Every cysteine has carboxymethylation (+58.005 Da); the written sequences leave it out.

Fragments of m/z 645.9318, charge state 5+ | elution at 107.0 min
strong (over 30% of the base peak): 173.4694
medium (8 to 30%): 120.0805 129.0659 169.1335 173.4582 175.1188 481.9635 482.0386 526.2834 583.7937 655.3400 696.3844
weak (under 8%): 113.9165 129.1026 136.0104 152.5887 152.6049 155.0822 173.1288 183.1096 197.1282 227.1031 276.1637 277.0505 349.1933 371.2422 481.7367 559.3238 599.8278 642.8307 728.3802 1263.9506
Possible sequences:
1. AGAPVPEPPKEEQQQALEQFAAAAAHSTPVR | 90%
Formula: C141H221N41O46
Error: +0.4 ppm
Bond coverage: 8 of 30
Organism: Homo sapiens
Annotation: 175.1188 is y1, 371.2422 is y3, 559.3238 is y5, 696.3844 is y6, 526.2834 is y11++, 599.8278 is y12++, 728.3802 is y14++, 129.0659 is b2, 655.3400 is y13-NH3++, 120.0805 is immonium F

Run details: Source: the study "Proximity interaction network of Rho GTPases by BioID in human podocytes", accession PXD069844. The sample was prepared from Homo sapiens. Recorded for this sample: material: immortalized podocytes, streptavidin pulldown; treatment: BioID bait Rac1; genotype: nucleotide-free mutant. The peptides result from digestion with trypsin. These spectra were measured on Orbitrap Fusion.